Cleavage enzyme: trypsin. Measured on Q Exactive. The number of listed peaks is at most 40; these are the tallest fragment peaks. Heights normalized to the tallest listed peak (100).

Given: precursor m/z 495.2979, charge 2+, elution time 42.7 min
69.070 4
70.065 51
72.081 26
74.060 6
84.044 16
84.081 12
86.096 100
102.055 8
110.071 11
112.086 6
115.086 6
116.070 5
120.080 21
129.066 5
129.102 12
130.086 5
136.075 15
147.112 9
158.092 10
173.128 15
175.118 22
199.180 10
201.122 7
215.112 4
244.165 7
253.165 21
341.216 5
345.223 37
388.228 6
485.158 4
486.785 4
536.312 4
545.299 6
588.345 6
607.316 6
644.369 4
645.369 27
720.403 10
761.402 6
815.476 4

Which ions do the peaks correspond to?
* 175.12 = y1+
* 345.22 = y3+
* 607.32 = y5+
* 720.40 = y6+
* 645.37 = b5+
* 815.48 = b7+
* 158.09 = y1-NH3+
* 215.11 = y2-NH3+
* 253.17 = b2-NH3+
* 486.79 = p-NH3++
* 86.10 = imm(L/I)
* 112.09 = imm(R-NH3)
* 120.08 = imm(F)

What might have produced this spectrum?
- IRIFDLGR, 0.99